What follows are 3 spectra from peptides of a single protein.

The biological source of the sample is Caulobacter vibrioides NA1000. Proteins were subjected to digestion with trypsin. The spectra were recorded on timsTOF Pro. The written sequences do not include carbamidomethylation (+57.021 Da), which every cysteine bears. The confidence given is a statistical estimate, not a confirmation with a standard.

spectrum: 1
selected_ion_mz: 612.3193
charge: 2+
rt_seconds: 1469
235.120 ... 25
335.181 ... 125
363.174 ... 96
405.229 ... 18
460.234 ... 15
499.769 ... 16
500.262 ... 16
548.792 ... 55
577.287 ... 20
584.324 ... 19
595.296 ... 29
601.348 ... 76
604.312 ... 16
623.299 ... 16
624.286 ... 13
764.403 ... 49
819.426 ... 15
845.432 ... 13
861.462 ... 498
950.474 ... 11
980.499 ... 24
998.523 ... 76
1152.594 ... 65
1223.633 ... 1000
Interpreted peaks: y3 +MVR at 405.229; y5 +PV at 601.348; y6 +Y at 764.403; y7 +P at 861.462; y8 +H at 998.523; y8^2 at 499.769; y10 +GP at 1152.594; b4 at 363.174; b5 +P at 460.234; b6 +Y at 623.299; b8 +PV at 819.426; b9 +M at 950.474; y5-NH3 at 584.324; a4 at 335.181; a6 at 595.296; p at 1223.633; int PH at 235.120
Call: AGPHPYPVMVR 99%

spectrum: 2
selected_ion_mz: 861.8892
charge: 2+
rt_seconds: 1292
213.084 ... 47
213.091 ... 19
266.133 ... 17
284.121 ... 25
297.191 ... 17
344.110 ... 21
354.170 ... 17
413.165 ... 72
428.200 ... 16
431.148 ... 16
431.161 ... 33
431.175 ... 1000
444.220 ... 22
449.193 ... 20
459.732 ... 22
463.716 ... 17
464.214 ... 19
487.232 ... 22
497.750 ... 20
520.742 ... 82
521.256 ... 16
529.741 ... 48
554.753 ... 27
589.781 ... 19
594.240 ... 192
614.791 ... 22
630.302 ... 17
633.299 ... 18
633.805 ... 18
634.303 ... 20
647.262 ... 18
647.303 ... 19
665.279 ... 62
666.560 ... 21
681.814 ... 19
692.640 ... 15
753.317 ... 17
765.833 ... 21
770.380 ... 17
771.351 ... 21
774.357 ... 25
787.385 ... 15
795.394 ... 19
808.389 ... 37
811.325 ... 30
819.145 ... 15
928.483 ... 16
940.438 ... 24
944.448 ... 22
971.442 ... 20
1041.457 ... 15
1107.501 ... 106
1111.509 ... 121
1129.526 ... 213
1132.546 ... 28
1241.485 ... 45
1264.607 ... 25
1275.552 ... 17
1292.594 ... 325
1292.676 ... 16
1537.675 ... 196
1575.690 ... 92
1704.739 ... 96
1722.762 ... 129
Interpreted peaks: y4 at 431.175; y5 +Y at 594.240; y6 +A at 665.279; y11 at 1241.485; y14 +PAK at 1537.675; b4 at 354.170; b8 at 808.389; b9 +Y at 971.442; b10^2 +S at 529.741; b11 +A at 1129.526; b12 +Y at 1292.594; b15 +PDA at 1575.690; y4-H2O at 413.165; y6-H2O at 647.262; b10-NH3 at 1041.457; b10-H2O^2 at 520.742; b11-H2O at 1111.509; b12-NH3 at 1275.552; p at 1722.762; int PD at 213.084; int PDA at 284.121; int PAK at 297.191
Call: NAPAKPNDYSAYPDAE 99%

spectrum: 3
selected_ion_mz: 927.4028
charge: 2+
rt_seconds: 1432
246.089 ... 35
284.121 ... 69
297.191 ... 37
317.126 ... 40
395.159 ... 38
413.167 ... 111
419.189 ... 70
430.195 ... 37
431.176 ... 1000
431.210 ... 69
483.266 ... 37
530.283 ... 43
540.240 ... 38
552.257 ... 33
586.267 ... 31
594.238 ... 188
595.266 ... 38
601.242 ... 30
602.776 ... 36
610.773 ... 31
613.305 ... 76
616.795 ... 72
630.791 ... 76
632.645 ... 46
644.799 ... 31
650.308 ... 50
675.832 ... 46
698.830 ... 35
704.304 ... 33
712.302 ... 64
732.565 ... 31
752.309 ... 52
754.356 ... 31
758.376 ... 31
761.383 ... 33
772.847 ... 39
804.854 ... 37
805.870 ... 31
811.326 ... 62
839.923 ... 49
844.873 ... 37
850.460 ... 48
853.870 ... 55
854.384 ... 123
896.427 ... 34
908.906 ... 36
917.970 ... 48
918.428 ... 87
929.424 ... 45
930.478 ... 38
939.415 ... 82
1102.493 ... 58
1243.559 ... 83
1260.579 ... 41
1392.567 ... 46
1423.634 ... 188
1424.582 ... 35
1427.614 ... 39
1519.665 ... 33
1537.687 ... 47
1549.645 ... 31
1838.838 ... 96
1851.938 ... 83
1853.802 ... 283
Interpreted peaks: y4 at 431.176; y5 +Y at 594.238; y7 +SA at 752.309; y14 at 1537.687; y15^2 +A at 804.854; b2 +MN at 246.089; b3 +A at 317.126; b6 +PAK at 613.305; b10 at 1102.493; b11^2 +S at 595.266; b12 +A at 1260.579; b12^2 at 630.791; b13 +Y at 1423.634; b16^2 +PDA at 853.870; y4-H2O at 413.167; y13-NH3^2 at 712.302; y14-H2O at 1519.665; b11-H2O^2 at 586.267; b12-NH3 at 1243.559; b16-H2O^2 at 844.873; p at 1853.802; int PDA at 284.121; int PAK at 297.191; int SAYP at 419.189
Call: MNAPAKPNDYSAYPDAE 99%

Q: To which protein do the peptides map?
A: Tryptophan synthase beta chain (trpB, P12290).

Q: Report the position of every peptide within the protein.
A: MNAPAKPNDYSAYPDAE (1-17), NAPAKPNDYSAYPDAE (2-17), AGPHPYPVMVR (204-214).

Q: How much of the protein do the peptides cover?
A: 28 of 406 residues, which is 7%.